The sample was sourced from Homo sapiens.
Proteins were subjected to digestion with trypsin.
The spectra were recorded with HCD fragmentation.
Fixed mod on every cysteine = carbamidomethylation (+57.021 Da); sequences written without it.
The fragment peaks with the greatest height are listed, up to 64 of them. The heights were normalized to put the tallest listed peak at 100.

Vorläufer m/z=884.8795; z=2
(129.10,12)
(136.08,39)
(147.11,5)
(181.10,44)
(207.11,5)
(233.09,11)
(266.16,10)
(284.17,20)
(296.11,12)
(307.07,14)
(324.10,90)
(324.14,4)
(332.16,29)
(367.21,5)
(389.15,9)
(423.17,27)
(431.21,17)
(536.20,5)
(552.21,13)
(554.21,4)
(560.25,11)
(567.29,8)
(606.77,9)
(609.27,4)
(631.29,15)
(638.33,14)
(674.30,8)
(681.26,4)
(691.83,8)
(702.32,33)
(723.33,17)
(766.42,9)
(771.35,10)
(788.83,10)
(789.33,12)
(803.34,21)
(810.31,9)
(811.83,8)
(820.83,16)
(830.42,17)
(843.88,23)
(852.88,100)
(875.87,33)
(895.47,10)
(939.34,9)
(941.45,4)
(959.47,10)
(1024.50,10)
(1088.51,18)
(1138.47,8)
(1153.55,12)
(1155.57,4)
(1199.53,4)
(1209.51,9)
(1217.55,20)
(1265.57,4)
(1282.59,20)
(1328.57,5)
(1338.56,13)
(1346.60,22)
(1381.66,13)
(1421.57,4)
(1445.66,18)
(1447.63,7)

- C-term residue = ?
  That is lysine (K).

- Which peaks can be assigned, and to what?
  y1-H2O 129.10 | imm Y 136.08 | y1 147.11 | y2-H2O 266.16 | y2 284.17 | a2 296.11 | b2 324.10 | y3-CH4SO 367.21 | internal CVE 389.15 | b3 423.17 | y3 431.21 | b4 552.21 | y4 560.25 | y5-CH4SO 567.29 | y10²⁺ 609.27 | y5 631.29 | y6-CH4SO 638.33 | b5 681.26 | y6 702.32 | y12²⁺ 723.33 | y7-CH4SO 766.42 | y13-CH4SO²⁺ 771.35 | y13²⁺ 803.34 | b6 810.31 | b13²⁺ 811.83 | y7 830.42 | p-CH4SO²⁺ 852.88 | p-H2O²⁺ 875.87 | y8-CH4SO 895.47 | b7 939.34 | y8-H2O 941.45 | y8 959.47 | y9 1088.51 | b9 1138.47 | y10-CH4SO 1153.55 | y10-H2O 1199.53 | b10 1209.51 | y10 1217.55 | y11-CH4SO 1282.59 | y11-H2O 1328.57 | b11 1338.56 | y11 1346.60 | y12-CH4SO 1381.66 | y12 1445.66

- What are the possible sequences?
  YCVEEEEKAAEM[+15.9949]HK [99%]

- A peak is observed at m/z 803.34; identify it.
  Ion: y13²⁺. m/z: 803.34. Corresponds to the last 13 residues (CVEEEEKAAEMHK), charge 2+.